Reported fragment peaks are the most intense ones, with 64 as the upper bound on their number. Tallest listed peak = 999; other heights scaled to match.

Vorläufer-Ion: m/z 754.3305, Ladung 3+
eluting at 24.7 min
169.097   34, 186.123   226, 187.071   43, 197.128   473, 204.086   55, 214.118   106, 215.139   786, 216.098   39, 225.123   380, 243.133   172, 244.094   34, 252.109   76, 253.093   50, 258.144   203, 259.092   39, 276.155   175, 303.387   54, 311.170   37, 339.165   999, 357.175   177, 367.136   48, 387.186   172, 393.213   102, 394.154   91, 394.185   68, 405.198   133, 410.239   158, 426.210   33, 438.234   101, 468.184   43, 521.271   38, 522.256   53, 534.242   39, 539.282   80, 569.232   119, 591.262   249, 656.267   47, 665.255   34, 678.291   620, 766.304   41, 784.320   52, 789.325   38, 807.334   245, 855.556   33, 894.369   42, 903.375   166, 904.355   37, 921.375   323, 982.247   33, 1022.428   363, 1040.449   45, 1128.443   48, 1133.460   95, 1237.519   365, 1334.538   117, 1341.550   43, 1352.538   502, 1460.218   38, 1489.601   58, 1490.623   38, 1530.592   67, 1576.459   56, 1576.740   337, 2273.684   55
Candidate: ELNVTTNHDSQTNESGEEEK (0.99)
Modified residues: none | Formula: C89H141N27O42 | Calculated mass: 2259.9727 Da | Mass error: -1.4 ppm | Share of listed intensity explained: 76% | Organism: Schistosoma mansoni | Observed mass: 2259.970 Da | Residues whose order the peaks leave open: E1-L2, T5-N7, S10-Q11, E19-K20
Identified fragments:
169.097   34 <n/a>, 186.123   226 <int(NV-28)>, 187.071   43 <int(GE)>, 197.128   473 <n/a>, 204.086   55 <n/a>, 214.118   106 <int(NV)>, 215.139   786 <a2>, 216.098   39 <int(TN)>, 225.123   380 <b2-18>, 243.133   172 <b2>, 244.094   34 <int(NE)>, 252.109   76 <int(NH)>, 253.093   50 <int(HD)>, 258.144   203 <y2-18>, 259.092   39 <int(EE)>, 276.155   175 <y2>, 303.387   54 <n/a>, 311.170   37 <n/a>, 339.165   999 <b3-18>, 357.175   177 <b3>, 367.136   48 <int(NHD)>, 387.186   172 <y3-18>, 393.213   102 <n/a>, 394.154   91 <n/a>, 394.185   68 <n/a>, 405.198   133 <y3>, 410.239   158 <n/a>, 426.210   33 <n/a>, 438.234   101 <b4-18>, 468.184   43 <int(TNHD)>, 521.271   38 <n/a>, 522.256   53 <n/a>, 534.242   39 <y4>, 539.282   80 <b5-18>, 569.232   119 <n/a>, 591.262   249 <y5>, 656.267   47 <n/a>, 665.255   34 <n/a>, 678.291   620 <y6>, 766.304   41 <n/a>, 784.320   52 <n/a>, 789.325   38 <y7-18>, 807.334   245 <y7>, 855.556   33 <n/a>, 894.369   42 <y16-18^2>, 903.375   166 <y16^2>, 904.355   37 <y8-17>, 921.375   323 <y8>, 982.247   33 <n/a>, 1022.428   363 <y9>, 1040.449   45 <n/a>, 1128.443   48 <n/a>, 1133.460   95 <y10-17>, 1237.519   365 <y11>, 1334.538   117 <y12-18>, 1341.550   43 <n/a>, 1352.538   502 <y12>, 1460.218   38 <n/a>, 1489.601   58 <y13>, 1490.623   38 <n/a>, 1530.592   67 <n/a>, 1576.459   56 <n/a>, 1576.740   337 <n/a>, 2273.684   55 <n/a>

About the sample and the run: Origin (species): Schistosoma mansoni. Sample conditions: material: esophageal fragment of adult worm; time: adult, 45 days after mouse infection. Enzyme used for proteolysis: trypsin. Instrument = Q Exactive HF.